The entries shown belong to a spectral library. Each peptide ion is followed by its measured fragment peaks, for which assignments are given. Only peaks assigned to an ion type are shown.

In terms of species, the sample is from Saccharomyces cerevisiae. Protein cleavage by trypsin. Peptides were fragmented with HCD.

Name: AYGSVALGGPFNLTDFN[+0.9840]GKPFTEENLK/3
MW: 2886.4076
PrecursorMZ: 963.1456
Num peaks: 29
129.1026 24 y1-H2O
136.0767 52 immonium Y
187.1086 11 SV internal
207.1143 34 a2
235.1083 22 b2
292.1307 22 b3
359.1725 24 PFN internal
361.1516 31 b4-H2O
531.2618 39 b6-H2O
549.2723 18 b6
733.3752 17 y6
934.4751 23 y16 2+
977.5066 100 y8
1056.5309 24 y18 2+
1085.0378 17 y19 2+
1085.5371 39 y19 2+ isotope
1105.6010 16 y9
1113.5524 58 y20 2+
1162.6173 56 y10
1170.0773 17 y21 2+
1170.5720 26 y21 2+ isotope
1205.5997 25 y22 2+
1230.6278 26 b13-NH3
1277.6594 38 y11
1331.6686 19 b14-NH3
1424.6962 27 y12
1539.7466 37 y13
1640.7977 26 y14
1753.8439 19 y15
Probability correct: 98%

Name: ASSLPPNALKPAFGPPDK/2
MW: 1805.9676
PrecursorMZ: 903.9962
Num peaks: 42
129.1028 2 y1-H2O
147.1138 1 y1
159.0765 2 b2
169.0984 1 PA internal
195.1132 2 PP internal
212.1028 2 PN internal
228.0989 26 b3-H2O
246.1100 8 b3
283.1411 3 PNA internal
309.1581 4 PPN internal
310.1417 1 PPD internal
331.1987 6 a4
341.1833 9 b4-H2O
359.1938 5 b4
380.1952 4 PPNA internal
396.2243 2 PNAL internal
428.2541 3 a5
438.2364 3 b5-H2O
456.2471 12 b5
493.2785 6 PPNAL internal
513.2693 8 y5
621.3753 12 PPNALK internal
627.8501 2 y12 2+
660.3378 5 y6
667.8624 1 b14-NH3 2+
676.3739 15 b14 2+
715.8939 3 b15-H2O 2+
716.3920 7 b15-NH3 2+
724.9012 100 b15 2+
738.3803 2 b8
781.4401 1 y15 2+
810.4152 2 y8-H2O
828.4282 30 y8
895.4885 1 parent-NH3 2+
956.5259 9 y9
1069.6094 5 y10
1140.6431 3 y11
1237.6713 1 y12-NH3
1254.6930 4 y12
1333.7230 1 b14-H2O
1351.7444 19 b14
1448.7963 30 b15
Probability correct: 99%

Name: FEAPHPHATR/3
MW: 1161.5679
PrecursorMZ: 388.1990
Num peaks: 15
102.0559 7 immonium E
110.0718 21 immonium H
120.0811 100 immonium F
175.1196 11 y1
249.1260 17 a2
277.1189 7 b2
291.1616 6 y5 2+
306.1585 7 APH internal
350.6865 6 y6-H2O 2+
359.6932 8 y6 2+
443.7346 6 y8 2+
484.2643 10 y4
499.2570 9 y9-H2O 2+
581.3194 61 y5
718.3864 7 y6
Probability correct: 98%

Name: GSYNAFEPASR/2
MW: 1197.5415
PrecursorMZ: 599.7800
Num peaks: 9
120.0805 12 immonium F
136.0764 100 immonium Y
175.1196 28 y1
262.1530 11 y2
430.2428 43 y4
559.2908 20 y5
706.3542 55 y6
777.4012 32 y7
891.4386 28 y8
Probability correct: 99%